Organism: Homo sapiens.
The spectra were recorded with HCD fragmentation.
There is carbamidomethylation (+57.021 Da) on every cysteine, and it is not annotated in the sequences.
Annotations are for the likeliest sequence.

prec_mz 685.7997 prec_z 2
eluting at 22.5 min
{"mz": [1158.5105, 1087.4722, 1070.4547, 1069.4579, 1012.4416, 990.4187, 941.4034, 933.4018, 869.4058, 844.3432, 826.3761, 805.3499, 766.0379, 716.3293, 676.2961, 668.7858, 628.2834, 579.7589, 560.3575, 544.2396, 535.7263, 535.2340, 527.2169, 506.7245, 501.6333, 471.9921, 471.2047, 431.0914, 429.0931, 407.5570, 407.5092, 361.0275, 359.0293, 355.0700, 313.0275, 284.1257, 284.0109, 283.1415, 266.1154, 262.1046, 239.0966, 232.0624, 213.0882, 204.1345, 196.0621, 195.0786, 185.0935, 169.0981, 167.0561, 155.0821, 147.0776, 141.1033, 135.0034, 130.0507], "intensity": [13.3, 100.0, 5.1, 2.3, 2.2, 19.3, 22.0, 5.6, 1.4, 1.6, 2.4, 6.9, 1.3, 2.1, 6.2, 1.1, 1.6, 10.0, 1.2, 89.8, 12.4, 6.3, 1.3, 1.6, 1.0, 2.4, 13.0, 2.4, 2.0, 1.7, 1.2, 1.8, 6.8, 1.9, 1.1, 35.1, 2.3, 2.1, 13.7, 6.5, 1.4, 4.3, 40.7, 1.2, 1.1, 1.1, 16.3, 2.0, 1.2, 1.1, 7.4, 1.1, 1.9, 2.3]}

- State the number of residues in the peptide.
  The peptide has 12 residues.

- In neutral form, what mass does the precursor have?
  Mass (neutral) 1369.585 Da, computed as (m/z − 1.00728) × 2.

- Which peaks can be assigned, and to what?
  y1 +Q = 147.0776, y2 +D = 262.1046, y5 +REE = 676.2961, y7 +QE = 933.4018, y8 +G = 990.4187, y9 +P = 1087.4722, y9²⁺ = 544.2396, y10 +A = 1158.5105, y10²⁺ = 579.7589, y11²⁺ +P = 628.2834, b2 +DP = 213.0882, b3 +A = 284.1257, y1-NH3 = 130.0507, y9-H2O = 1069.4579, y9-NH3 = 1070.4547, y9-H2O²⁺ = 535.2340, y9-NH3²⁺ = 535.7263, b2-H2O = 195.0786, b3-H2O = 266.1154, a2 = 185.0935, internal PA-CO = 141.1033, internal PG = 155.0821, internal PA = 169.0981, internal PGQ = 283.1415

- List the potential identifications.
  1. DPAPGQEREEDQ	0.99